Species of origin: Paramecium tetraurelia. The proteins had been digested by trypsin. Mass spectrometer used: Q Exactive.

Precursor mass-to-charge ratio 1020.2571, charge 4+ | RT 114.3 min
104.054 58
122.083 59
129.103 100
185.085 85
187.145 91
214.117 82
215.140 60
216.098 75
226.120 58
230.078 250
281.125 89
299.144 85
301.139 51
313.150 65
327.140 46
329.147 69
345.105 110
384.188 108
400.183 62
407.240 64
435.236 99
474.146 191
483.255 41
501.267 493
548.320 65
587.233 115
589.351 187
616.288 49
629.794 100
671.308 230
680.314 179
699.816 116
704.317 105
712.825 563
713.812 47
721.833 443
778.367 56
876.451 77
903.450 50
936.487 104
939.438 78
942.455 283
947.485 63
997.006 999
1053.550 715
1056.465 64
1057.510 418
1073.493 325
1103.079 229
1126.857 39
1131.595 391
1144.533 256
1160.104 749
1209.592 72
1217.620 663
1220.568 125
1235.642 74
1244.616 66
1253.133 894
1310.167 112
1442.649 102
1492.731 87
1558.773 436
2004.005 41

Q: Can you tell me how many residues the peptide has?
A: It contains 38 residues.

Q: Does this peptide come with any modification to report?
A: No modification to report.

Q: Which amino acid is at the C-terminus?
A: V, that is, valine.

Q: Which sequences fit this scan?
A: NDDELNKLMANTTIADGGVLPSIHPQLYPSKEDPSQAV - 0.99

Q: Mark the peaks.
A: 501.27 y5; 616.29 y6; 1057.51 y10; 1220.57 y11; 1558.77 y14; 997.01 y18++; 1053.55 y19++; 1103.08 y20++; 1131.60 y21++; 1160.10 y22++; 1217.62 y23++; 1253.13 y24++; 230.08 b2; 345.11 b3; 474.15 b4; 587.23 b5; 942.46 b8; 1073.49 b9; 1144.53 b10; 629.79 b11++; 680.31 b12++; 483.26 y5-H2O; 1244.62 y24-NH3++; 1056.47 b9-NH3; 671.31 b12-H2O++; 1442.65 b13-H2O; 721.83 b13-H2O++; 778.37 b14-H2O++; 187.15 int TI-CO; 214.12 int GGV; 215.14 int TI; 216.10 int NT; 226.12 int PQ; 313.15 int PSQ; 329.15 int DGGV; 384.19 int PSQA; 435.24 int PSIH; 104.05 imm. M

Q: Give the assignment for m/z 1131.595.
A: mz=1131.595; ion=y21++; description=the last 21 residues (GVLPSIHPQLYPSKEDPSQAV), charge 2+